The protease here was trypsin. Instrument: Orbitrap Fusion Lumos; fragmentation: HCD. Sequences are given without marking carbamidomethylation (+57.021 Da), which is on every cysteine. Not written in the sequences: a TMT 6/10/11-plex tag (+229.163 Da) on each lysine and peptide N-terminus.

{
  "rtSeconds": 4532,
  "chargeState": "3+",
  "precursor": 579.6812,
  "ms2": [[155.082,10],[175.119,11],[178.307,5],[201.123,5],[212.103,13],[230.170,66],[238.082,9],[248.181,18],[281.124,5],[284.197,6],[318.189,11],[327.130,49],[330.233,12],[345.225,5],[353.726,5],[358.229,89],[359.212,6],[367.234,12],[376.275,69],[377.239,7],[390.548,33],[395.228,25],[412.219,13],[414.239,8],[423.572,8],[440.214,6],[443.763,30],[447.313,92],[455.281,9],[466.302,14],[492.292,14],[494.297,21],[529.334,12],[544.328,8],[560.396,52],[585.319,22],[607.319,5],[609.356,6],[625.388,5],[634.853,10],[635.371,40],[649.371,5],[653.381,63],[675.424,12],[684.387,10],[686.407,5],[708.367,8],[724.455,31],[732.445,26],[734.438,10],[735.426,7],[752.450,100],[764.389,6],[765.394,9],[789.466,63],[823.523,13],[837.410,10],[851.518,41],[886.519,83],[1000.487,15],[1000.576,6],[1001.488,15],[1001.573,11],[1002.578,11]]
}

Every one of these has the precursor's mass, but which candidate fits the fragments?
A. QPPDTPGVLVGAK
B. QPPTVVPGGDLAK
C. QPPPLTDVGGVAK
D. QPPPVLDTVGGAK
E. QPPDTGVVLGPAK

Option B, QPPTVVPGGDLAK. Matched b and y fragment ions: 4 for A, 13 for B, 4 for C, 4 for D and 4 for E.

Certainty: high
Ion assignments: 155.082 -> int(PG) | 201.123 -> int(TV) | 212.103 -> int(PGG) | 230.170 -> tag ion | 327.130 -> int(PGGD) | 330.233 -> a1 | 358.229 -> b1 | 376.275 -> y1 | 395.228 -> int(PPTV) | 440.214 -> int(PGGDL) | 443.763 -> y7++ | 447.313 -> y2 | 455.281 -> b2 | 494.297 -> int(PPTVV) | 560.396 -> y3 | 625.388 -> a4 | 635.371 -> b4-H2O | 653.381 -> b4 | 675.424 -> y4 | 724.455 -> a5 | 732.445 -> y5 | 734.438 -> b5-H2O | 735.426 -> b5-NH3 | 752.450 -> b5 | 789.466 -> y6 | 823.523 -> a6 | 851.518 -> b6 | 886.519 -> y7